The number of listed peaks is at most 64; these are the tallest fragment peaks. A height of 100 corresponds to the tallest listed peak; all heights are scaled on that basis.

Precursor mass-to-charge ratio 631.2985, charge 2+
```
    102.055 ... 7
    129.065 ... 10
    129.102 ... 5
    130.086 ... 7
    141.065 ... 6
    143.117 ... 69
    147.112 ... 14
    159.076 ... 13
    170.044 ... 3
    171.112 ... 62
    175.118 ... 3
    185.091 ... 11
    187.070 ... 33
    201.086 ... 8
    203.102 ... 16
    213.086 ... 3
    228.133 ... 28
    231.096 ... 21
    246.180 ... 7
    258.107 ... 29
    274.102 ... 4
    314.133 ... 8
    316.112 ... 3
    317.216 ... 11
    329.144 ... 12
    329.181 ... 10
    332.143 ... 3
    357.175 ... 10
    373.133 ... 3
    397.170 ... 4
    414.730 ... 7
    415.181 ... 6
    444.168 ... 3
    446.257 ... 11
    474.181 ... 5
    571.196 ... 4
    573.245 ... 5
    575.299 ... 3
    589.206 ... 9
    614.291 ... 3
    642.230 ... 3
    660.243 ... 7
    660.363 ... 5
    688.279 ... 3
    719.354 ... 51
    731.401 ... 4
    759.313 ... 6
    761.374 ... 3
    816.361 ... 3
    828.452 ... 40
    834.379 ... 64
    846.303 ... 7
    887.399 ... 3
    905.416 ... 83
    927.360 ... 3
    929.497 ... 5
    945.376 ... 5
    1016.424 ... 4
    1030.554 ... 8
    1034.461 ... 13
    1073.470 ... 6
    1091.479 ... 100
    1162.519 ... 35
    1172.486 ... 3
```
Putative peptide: VAGEADSGEEAVK
Estimated probability: 99%
PTMs: none; Molecular formula: C51H84N14O23; Calculated monoisotopic mass: 1260.5834 Da; Precursor error: -0.7 ppm; Backbone bonds with an ion: 11 of 12
Fragment matches: 102.055: Imm-E; 129.065: internal AG; 129.102: y1-H2O; 130.086: y1-NH3; 143.117: a2; 147.112: y1; 159.076: internal GE-CO; 171.112: b2; 187.070: internal GE; 201.086: internal EA; 228.133: b3; 246.180: y2; 258.107: internal AGE; 274.102: internal ADS; 316.112: internal EAD; 317.216: y3; 329.144: internal AGEA; 329.181: a4; 357.175: b4; 373.133: internal GEAD; 446.257: y4; 573.245: y12-NH3^2+; 575.299: y5; 719.354: y7; 834.379: y8; 887.399: y9-H2O; 905.416: y9; 927.360: b10-H2O; 945.376: b10; 1034.461: y10; 1073.470: y11-H2O; 1091.479: y11; 1162.519: y12

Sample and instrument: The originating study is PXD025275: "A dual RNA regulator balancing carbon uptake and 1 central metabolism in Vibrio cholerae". This one is from Vibrio cholerae O1 biovar El Tor str. N16961. Recorded for this sample: material: cell lysate immunoprecipitate; genotype: wild type with empty vector control; treatment: anti-FLAG pull-down; medium: LB; time: mid-log phase. Peptides were produced with trypsin as the protease. Instrument: Q Exactive Plus; fragmentation: HCD.